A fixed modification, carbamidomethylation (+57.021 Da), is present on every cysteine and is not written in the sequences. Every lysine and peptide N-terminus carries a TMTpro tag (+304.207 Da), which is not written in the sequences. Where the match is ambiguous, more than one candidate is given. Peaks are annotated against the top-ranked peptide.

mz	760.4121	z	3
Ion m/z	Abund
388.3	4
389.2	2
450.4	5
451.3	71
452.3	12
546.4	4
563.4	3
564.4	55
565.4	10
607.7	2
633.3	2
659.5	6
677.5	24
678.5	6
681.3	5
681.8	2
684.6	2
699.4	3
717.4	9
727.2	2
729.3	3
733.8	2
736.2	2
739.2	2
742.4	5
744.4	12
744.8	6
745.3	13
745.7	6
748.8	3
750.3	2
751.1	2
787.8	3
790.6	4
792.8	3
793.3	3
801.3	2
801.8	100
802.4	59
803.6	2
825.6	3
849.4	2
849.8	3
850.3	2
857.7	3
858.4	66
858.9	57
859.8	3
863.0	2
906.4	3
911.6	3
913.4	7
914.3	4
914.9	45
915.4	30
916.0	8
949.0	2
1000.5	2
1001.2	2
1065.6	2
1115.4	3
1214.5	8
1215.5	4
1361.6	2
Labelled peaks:
451.3 y1
564.4 y2
677.5 y3
790.6 y4
1065.6 y6
913.4 b5
1000.5 b6
1115.4 b7
1214.5 b8
607.7 b8(2+)
1361.6 b9
681.3 b9(2+)
745.3 b10(2+)
801.8 b11(2+)
858.4 b12(2+)
915.4 b13(2+)
546.4 y2-H2O
659.5 y3-H2O
699.4 a3
565.4 y2+i
678.5 y3+i
914.3 b5+i
1215.5 b8+i
Best candidate: FM[Oxidation]QDASDVM[Oxidation]QLLLK (prob. 99%)
Theoretical neutral mass: 2278.2198 Da
Backbone bonds with an ion: 9 of 13
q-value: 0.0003
Protein: Importin-5 (IPO5, O00410)
Taxon: Homo sapiens
Neutral mass: 2278.214 Da
Residues the ladder does not order: F1-A5

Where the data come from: The sample under study is from Homo sapiens. Conditions of this sample: strain: Ramos; material: cells; extract: streptavidin enrichment of probe-labelled proteins (protein-directed ABPP); method: TMT multiplex, MS3, Orbitrap; multiplexed conditions: DMSO or competitors FWG-1A, FWG-1B, FWG-2A, FWG-2B (50 µM, 3 h) followed by alkyne probes FWG-3A, FWG-3B, FWG-4A, FWG-4B (10 µM, 1 h); fraction: 09. Digestion was done with trypsin. Which fragmentation method? CID. Fragment tolerance: 0.5 m/z.